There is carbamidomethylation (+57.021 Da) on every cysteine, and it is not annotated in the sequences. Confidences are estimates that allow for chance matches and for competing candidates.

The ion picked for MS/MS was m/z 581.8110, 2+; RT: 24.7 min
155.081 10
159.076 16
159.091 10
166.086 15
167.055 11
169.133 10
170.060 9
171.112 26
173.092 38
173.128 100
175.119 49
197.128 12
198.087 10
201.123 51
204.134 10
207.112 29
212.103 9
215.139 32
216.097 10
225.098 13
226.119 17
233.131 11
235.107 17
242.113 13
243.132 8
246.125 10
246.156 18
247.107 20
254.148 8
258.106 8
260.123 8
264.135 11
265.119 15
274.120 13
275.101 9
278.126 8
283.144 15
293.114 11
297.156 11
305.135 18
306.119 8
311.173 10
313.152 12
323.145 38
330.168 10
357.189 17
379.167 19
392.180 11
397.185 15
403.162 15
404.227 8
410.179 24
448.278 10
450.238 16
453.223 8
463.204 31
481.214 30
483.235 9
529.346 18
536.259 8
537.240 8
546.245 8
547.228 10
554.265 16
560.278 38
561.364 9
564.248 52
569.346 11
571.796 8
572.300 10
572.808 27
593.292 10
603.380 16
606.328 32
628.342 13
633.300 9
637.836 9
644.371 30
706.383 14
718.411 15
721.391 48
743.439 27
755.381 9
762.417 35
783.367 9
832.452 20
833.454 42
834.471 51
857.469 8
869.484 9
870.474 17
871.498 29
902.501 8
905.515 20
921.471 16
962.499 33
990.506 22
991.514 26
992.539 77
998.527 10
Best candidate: SLEAGVGVMATK (confidence 65%)
Identified fragments:
mz,ion
173.128,a2
201.123,b2
330.168,b3
450.238,y4
572.808,precursor-H2O++
606.328,y6
762.417,y8
833.454,y9
962.499,y10

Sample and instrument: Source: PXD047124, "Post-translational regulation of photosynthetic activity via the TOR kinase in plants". The sample was obtained from Nicotiana benthamiana. Sample details: material: leaf; treatment: biotin labelling; time: 2 h; extract: streptavidin enrichment of biotinylated proteins. The proteins were cleaved with trypsin. Fragmentation by HCD; spectra measured on Q Exactive.